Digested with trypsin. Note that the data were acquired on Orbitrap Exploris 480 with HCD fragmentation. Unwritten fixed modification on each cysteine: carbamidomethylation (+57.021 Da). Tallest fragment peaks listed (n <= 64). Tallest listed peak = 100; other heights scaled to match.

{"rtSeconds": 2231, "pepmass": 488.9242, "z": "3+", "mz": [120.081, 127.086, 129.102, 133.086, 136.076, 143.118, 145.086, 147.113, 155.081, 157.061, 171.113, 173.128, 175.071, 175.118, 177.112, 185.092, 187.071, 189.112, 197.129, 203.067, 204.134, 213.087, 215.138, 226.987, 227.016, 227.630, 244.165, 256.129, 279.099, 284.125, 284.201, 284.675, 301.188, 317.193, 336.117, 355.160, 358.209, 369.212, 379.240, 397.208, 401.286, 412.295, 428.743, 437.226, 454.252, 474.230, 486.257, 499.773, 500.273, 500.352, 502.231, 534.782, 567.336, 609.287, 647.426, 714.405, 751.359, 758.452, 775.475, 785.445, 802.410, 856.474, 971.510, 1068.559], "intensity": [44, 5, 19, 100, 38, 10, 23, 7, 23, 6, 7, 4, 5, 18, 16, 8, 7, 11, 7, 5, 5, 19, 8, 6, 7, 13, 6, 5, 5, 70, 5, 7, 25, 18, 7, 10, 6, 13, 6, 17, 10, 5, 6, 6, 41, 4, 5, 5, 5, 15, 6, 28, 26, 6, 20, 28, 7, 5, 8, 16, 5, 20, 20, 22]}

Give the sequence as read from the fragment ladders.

Precursor neutral mass is 1463.751 Da (m/z 488.9242, charge state 3+).

y series | from C-terminus | start H2O + H+ (19.018):
y1 175.118: +156.100 = R
y3 317.193: +142.075 = maybe A + A
y4 454.252: +137.059 = H
y5 567.336: +113.084 = L/I
y6 714.405: +147.069 = F
y7 785.445: +71.040 = A
y8 856.474: +71.029 = A
y9 971.510: +115.036 = D
y10 1068.559: +97.049 = P
Taking the last y ion from MH+ leaves 396.20 = a stretch of undetermined residues

The b series is read from the N-terminus and starts from a proton (1.007):
b2 155.081: +154.074 = a mass that would fit G + P
b3 284.125: +129.044 = E
b4 397.208: +113.083 = L/I
b6 609.287: +212.079 = a mass that would fit D + P
b8 751.359: +142.072 = maybe A + A

Sequence with mass gaps: <154.074>ELPDAAFLH<142.075>R. L is written for L/I.

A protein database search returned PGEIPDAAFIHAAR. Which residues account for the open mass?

PG accounts for the 154.074 gap (calc. 154.074).
AA accounts for the 142.075 gap (calc. 142.074).
The peptide's calculated mass is 1463.752 Da.

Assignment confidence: 0.99
Peaks accounted for: 120.081 = Imm-F; 127.086 = a2; 155.081 = b2; 175.118 = y1; 185.092 = int. PD-CO; 187.071 = int. GE; 213.087 = int. PD; 227.630 = y4(2+); 256.129 = a3; 284.125 = b3; 317.193 = y3; 355.160 = int. PDAA; 369.212 = a4; 397.208 = b4; 428.743 = y8(2+); 437.226 = y4-NH3; 454.252 = y4; 486.257 = y9(2+); 502.231 = int. PDAAF; 534.782 = y10(2+); 567.336 = y5; 609.287 = b6; 714.405 = y6; 751.359 = b8; 785.445 = y7; 856.474 = y8; 971.510 = y9; 1068.559 = y10